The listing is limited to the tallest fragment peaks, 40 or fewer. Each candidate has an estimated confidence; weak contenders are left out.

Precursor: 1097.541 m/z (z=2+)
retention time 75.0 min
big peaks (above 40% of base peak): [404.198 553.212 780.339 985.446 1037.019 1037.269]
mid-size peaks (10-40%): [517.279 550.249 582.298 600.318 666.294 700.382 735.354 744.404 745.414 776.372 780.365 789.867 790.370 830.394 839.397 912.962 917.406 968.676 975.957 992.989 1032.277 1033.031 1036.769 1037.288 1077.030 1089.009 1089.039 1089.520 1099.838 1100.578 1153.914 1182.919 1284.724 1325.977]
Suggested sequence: FN[Ammonia-loss]GGGHLNHSIFWQVLC[Carbamidomethyl]PK
Match confidence: likely
Neutral mass: 2193.067 Da
Fragment ions:
| m/z | ion |
|---|---|
| 404.198 | y_3 |
| 517.279 | y_4 |
| 744.404 | y_6 |
| 553.212 | b_6 |
| 666.294 | b_7 |
| 780.339 | b_8 |
| 917.406 | b_9 |
| 789.867 | b_14^2+ |
| 839.397 | b_15^2+ |
| 975.957 | b_17^2+ |
| 550.249 | b_11-18^2+ |
| 830.394 | b_15-18^2+ |
| 1089.009 | parent-17^2+ |
| 790.370 | b_14^2+ isotope |
| 1089.520 | parent-17^2+ isotope |

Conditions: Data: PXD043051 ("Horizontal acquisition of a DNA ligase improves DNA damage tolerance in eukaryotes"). Biological source: Adineta vaga. Sample details: material: whole animal soluble protein extract. The sample was digested using trypsin. The mass spectrometer used for acquisition was timsTOF Pro.